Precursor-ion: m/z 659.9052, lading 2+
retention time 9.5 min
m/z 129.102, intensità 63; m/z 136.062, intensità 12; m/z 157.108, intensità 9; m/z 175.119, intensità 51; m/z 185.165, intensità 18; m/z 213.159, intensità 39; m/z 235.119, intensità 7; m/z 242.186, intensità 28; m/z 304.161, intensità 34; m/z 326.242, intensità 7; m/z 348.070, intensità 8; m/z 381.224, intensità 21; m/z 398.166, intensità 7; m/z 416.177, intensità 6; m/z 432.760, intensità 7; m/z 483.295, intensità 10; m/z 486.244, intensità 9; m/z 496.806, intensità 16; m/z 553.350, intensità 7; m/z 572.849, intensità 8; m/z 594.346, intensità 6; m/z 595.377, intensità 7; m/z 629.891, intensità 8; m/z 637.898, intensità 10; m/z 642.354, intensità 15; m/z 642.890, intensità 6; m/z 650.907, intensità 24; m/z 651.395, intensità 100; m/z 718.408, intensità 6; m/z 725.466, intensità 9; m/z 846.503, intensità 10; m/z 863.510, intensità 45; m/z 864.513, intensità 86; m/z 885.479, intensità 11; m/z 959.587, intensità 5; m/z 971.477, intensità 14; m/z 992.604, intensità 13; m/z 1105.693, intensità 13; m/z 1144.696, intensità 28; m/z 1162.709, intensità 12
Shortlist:
1) RTVIALAPHGKR (probable, 90%)
Calculated monoisotopic mass: 1317.7993 Da; Precursor mass error: -2.6 ppm; Share of listed intensity explained: 34%; Bonds covered: 4 of 11; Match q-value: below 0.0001; Protein match: Transcriptional regulator, MarR family with acetyltransferase activity (Amuc_0834, B2UQD2); Residues: 95-106; Protein's organism: Akkermansia muciniphila; Observed mass: 1317.796 Da
Fragment ions:
| m/z | ion |
|---|---|
| 157.108 | y1-H2O |
| 175.119 | y1 |
| 381.224 | y7-NH3 2+ |
| 572.849 | b11 2+ |
| 594.346 | y5 |
| 650.907 | parent-H2O 2+ |
| 651.395 | parent-NH3 2+ |
| 725.466 | b7 |
| 959.587 | b9 |
| 1144.696 | b11 |
| 1162.709 | y11 |

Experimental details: The sample is from Akkermansia muciniphila ATCC BAA-835. Cleavage enzyme: trypsin. These are HCD spectra acquired on Orbitrap Exploris 480.